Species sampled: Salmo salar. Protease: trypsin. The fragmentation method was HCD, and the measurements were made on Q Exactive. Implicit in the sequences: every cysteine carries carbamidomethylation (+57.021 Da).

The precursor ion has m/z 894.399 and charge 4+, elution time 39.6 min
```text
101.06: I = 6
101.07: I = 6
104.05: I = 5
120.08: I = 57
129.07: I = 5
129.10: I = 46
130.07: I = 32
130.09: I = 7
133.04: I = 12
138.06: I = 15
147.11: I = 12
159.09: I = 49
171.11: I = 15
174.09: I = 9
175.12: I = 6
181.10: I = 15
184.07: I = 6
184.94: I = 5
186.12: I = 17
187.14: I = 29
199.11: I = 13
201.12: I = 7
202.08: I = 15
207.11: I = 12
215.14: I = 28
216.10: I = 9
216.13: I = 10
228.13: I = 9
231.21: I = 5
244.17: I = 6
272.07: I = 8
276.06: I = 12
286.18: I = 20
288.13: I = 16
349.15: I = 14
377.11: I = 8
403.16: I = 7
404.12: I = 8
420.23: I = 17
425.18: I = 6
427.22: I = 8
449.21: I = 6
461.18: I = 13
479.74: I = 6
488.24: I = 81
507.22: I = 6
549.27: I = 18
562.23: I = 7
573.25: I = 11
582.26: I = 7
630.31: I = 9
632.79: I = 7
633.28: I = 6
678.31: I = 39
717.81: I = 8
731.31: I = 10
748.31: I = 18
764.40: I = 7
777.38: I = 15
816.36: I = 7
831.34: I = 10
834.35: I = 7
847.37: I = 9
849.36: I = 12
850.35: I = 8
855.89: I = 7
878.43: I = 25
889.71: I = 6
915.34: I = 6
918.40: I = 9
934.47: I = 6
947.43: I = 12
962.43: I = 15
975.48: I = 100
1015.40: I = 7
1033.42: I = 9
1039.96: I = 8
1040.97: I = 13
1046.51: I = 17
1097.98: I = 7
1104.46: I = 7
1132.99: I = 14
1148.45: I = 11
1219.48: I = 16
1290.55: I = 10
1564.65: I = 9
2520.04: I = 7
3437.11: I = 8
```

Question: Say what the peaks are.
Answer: 147.11: y1; 420.23: y3; 549.27: y4; 678.31: y5; 777.38: y6; 878.43: y7; 975.48: y8; 488.24: y8++; 1046.51: y9; 1564.65: y13; 1039.96: y18++; 1132.99: y20++; 186.12: b2; 461.18: b4; 562.23: b5; 748.31: b6; 849.36: b7; 425.18: b7++; 962.43: b8; 582.26: b10++; 633.28: b17+++; 129.10: y1-H2O; 130.09: y1-NH3; 831.34: b7-H2O; 573.25: b10-H2O++; 171.11: internal-PT-CO; 174.09: internal-NS-CO; 181.10: internal-PT-H2O; 184.07: internal-NS-H2O; 187.14: internal-TI-CO; 199.11: internal-PT; 201.12: internal-TV; 202.08: internal-NS; 215.14: internal-TI; 216.13: internal-SK; 228.13: internal-IN; 276.06: internal-CD; 288.13: internal-TW; 349.15: internal-NSF; 377.11: internal-CDT; 403.16: internal-DTW; 404.12: internal-DCQ; 427.22: internal-PTVE; 101.07: imm Q; 120.08: imm F; 133.04: imm C(cam); 159.09: imm W

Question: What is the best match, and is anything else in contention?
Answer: GKCDTWTINSFADGESKIDCQDAPTVEECIK
Match probability: 99%

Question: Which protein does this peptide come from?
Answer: Serotransferrin (tfa, A0A1S3R1S1), residues 357 to 387; number of other genes with the same peptide: 2.